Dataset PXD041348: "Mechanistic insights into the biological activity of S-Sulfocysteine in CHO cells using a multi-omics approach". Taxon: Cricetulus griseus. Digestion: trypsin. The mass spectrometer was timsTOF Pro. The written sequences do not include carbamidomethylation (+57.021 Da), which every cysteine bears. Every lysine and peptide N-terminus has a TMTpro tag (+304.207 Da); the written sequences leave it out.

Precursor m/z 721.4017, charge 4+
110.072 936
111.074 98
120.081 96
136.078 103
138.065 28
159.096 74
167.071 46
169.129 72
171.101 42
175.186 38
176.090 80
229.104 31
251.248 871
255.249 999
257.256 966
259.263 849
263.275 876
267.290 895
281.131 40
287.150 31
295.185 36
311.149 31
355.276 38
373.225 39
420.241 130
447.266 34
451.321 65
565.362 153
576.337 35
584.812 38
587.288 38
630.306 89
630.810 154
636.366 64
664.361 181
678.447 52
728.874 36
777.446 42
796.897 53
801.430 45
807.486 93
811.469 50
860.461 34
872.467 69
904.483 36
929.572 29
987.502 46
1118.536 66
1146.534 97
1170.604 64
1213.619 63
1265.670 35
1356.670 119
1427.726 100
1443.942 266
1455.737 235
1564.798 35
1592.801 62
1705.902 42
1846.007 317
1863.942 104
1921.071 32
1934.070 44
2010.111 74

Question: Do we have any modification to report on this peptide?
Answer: No modification to report.

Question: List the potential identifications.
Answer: DPFHANCLPVHIGTLVELNK
Reliability: very high
Other candidates: none in contention

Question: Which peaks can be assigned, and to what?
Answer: {"y1": 451.321, "y2": 565.362, "y3": 678.447, "y4": 807.486, "b1": 420.241, "b3": 664.361, "b4": 801.430, "b5": 872.467, "b7": 1146.534, "b8^2": 630.306, "b9": 1356.670, "b10": 1455.737, "b11": 1592.801, "b11^2": 796.897, "b12": 1705.902, "b14": 1863.942, "a3": 636.366, "a7": 1118.536, "a11": 1564.798, "imm H": 110.072, "imm F": 120.081, "imm H iso1": 111.074}